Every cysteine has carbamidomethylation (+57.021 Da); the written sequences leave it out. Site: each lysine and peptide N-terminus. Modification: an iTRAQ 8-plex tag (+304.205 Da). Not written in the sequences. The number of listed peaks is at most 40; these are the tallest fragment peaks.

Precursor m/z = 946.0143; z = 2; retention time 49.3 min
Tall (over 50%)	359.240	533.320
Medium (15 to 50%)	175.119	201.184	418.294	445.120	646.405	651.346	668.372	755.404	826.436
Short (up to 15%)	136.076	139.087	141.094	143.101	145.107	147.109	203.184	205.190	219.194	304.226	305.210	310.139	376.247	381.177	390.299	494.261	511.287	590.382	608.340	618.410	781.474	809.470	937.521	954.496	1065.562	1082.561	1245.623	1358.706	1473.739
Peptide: IDLYQQASPPDALR
ID confidence: 99%
Modifications: only the fixed ones
Formula: C77[13C]7H135N22[15N]O26
Monoisotopic mass: 1890.0154 Da
Precursor error: -0.7 ppm
Bonds covered: 10 of 13
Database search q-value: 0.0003
Precursor neutral mass: 1890.014 Da
Assigned peaks:
136.076	imm. Y
175.119	y1+
305.210	whole tag
310.139	internal PPD
359.240	y3+
381.177	internal PPDA
390.299	a1+
418.294	b1+
494.261	internal PPDAL
533.320	b2+
618.410	a3+
646.405	b3+
651.346	y6-NH3+
668.372	y6+
755.404	y7+
781.474	a4+
809.470	b4+
826.436	y8+
937.521	b5+
954.496	y9+
1082.561	y10+
1245.623	y11+
1358.706	y12+
1473.739	y13+

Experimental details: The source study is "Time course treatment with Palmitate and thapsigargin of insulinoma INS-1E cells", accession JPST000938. Organism: Rattus rattus. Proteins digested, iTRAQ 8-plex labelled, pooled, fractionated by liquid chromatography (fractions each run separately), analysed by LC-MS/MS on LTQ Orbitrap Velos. Experimental condition: material: INS-1E insulinoma cells; strain: INS-1E. Protease: trypsin. Precursors were fragmented using HCD; instrument: LTQ Orbitrap Velos.